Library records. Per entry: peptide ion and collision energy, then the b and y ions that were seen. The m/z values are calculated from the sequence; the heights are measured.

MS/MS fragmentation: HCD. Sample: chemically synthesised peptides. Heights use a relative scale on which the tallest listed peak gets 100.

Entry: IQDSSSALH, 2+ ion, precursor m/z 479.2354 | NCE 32
156.077: 100 [y1]
242.150: 27 [b2]
269.161: 35 [y2]
301.151: 2 [y6++]
340.198: 12 [y3]
357.177: 5 [b3]
422.693: 3 [y8++]
427.230: 18 [y4]
514.262: 16 [y5]
601.294: 26 [y6]
716.321: 79 [y7]
844.380: 13 [y8]

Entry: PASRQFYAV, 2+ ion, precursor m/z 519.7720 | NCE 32
118.086: 41 [y1]
169.097: 15 [b2]
189.123: 48 [y2]
256.129: 2 [b3]
270.648: 15 [b5++]
344.182: 81 [b6++]
352.187: 4 [y3]
425.714: 52 [b7++]
461.233: 21 [b8++]
540.289: 20 [b5]
687.357: 100 [b6]
783.415: 5 [y6]
850.421: 84 [b7]
870.447: 50 [y7]
921.458: 54 [b8]
941.484: 53 [y8]

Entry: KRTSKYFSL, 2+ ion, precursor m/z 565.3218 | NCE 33
132.102: 27 [y1]
219.134: 60 [y2]
301.193: 7 [b5++]
366.202: 9 [y3]
382.724: 35 [b6++]
456.259: 100 [b7++]
473.283: 11 [b4]
499.775: 76 [b8++]
501.274: 5 [y8++]
601.378: 53 [b5]
764.441: 58 [b6]
911.510: 37 [b7]

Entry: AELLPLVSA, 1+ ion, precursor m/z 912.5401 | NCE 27
201.087: 7 [b2]
276.155: 7 [y3]
314.171: 43 [b3]
427.255: 15 [b4]
486.292: 100 [y5]
524.308: 10 [b5]
599.376: 6 [y6]
637.392: 11 [b6]
736.460: 15 [b7]
823.492: 3 [b8]

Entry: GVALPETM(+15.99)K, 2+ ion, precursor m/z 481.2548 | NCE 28
157.097: 23 [b2]
228.134: 70 [b3]
294.148: 3 [y2]
311.149: 24 [y5++]
341.218: 7 [b4]
367.691: 5 [y6++]
395.196: 7 [y3]
524.238: 2 [y4]
621.291: 100 [y5]
734.375: 11 [y6]
805.412: 23 [y7]

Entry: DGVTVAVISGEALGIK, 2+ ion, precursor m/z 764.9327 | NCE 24
147.113: 11 [y1]
173.056: 2 [b2]
260.197: 3 [y2]
272.124: 20 [b3]
317.218: 17 [y3]
373.172: 26 [b4]
430.302: 6 [y4]
472.240: 17 [b5]
501.340: 8 [y5]
529.316: 1 [y11++]
543.277: 36 [b6]
629.374: 6 [y13++]
630.382: 7 [y6]
642.346: 29 [b7]
687.404: 64 [y7]
755.430: 13 [b8]
774.436: 70 [y8]
842.462: 10 [b9]
887.520: 88 [y9]
986.588: 59 [y10]
1028.526: 2 [b11]
1057.625: 100 [y11]
1099.563: 4 [b12]
1156.694: 20 [y12]
1212.647: 2 [b13]
1257.741: 19 [y13]
1269.668: 2 [b14]
1382.753: 1 [b15]

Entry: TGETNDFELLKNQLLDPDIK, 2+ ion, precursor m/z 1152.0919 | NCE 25
260.197: 30 [y2]
472.277: 100 [y4]
587.304: 20 [y5]
1183.668: 10 [y10]
1831.907: 40 [b16]

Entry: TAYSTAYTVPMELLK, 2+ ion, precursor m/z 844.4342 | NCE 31
147.113: 4 [y1]
173.092: 22 [b2]
260.197: 5 [y2]
336.155: 15 [b3]
373.281: 6 [y3]
423.187: 6 [b4]
502.324: 6 [y4]
524.235: 3 [b5]
595.272: 4 [b6]
633.364: 3 [y5]
730.417: 100 [y6]
829.485: 20 [y7]
930.533: 37 [y8]
1093.596: 49 [y9]
1164.633: 24 [y10]
1265.681: 14 [y11]
1352.713: 16 [y12]
1515.776: 3 [y13]